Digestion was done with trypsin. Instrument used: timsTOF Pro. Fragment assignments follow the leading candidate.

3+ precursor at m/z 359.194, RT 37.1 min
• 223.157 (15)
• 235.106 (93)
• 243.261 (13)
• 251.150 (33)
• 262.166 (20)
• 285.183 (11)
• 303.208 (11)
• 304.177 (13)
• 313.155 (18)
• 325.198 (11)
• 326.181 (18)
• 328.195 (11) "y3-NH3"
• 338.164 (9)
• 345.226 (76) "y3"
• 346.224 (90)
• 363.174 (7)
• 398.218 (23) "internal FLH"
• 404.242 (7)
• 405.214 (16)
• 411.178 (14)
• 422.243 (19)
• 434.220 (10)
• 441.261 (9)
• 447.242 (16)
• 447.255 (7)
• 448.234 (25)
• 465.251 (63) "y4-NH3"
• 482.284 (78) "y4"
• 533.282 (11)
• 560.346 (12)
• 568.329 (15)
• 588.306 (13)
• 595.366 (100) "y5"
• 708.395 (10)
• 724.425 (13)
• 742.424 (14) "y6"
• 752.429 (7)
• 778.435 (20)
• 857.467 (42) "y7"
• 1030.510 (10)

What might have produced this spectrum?
AFDFLHAVR
Posterior probability: 99%
Runners-up: nothing close

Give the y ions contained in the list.
y3, y4, y5, y6 and y7.

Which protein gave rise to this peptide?
Bifunctional uridylyltransferase/uridylyl-removing enzyme (glnD, B8GWX0), residues 283 to 291.